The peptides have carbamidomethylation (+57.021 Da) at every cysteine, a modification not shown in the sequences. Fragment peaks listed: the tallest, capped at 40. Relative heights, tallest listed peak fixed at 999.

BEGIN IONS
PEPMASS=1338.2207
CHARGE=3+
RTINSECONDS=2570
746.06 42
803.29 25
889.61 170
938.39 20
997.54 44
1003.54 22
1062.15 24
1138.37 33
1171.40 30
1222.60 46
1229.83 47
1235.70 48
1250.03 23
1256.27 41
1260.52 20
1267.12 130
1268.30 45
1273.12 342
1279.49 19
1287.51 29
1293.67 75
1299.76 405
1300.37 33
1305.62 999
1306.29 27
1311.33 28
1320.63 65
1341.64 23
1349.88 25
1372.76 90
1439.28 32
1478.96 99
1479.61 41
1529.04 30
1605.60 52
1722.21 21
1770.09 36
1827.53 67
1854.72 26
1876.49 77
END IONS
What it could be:
1) LPSSTDKEVVDTLS[+79.9663]NGS[+79.9663]ETDGDDTPRDISDMTPDSR, probability 0.25
2) LPSSTDKEVVDT[+79.9663]LS[+79.9663]NGSETDGDDTPRDISDMTPDSR, probability 0.20
3) LPSSTDKEVVDT[+79.9663]LSNGS[+79.9663]ETDGDDTPRDISDMTPDSR, probability 0.15
Localization is not certain.
Fragment ions, assuming the first: precursor-H3PO4 3+ at 1305.62 | y16 2+ at 889.61 | y26 2+ at 1478.96 | y25-H3PO4 2+ at 1372.76 | b34 2+ at 1876.49 | b34-H3PO4 2+ at 1827.53 | y14 at 1605.60 | y18 2+ at 997.54 | b26 2+ at 1439.28 | b11 at 1171.40 | y19 2+ at 1062.15

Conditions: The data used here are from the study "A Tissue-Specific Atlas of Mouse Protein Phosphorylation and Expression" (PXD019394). The sample under study is from Mus musculus. Sample details: run type: fraction series; material: testis; extract: phosphopeptides, SCX-IMAC enrichment; fraction: 8. The peptides come from proteins digested with trypsin. MS2 spectra: CID, acquired on LTQ Orbitrap. Fragments were measured at unit resolution, so match them within 0.5 m/z.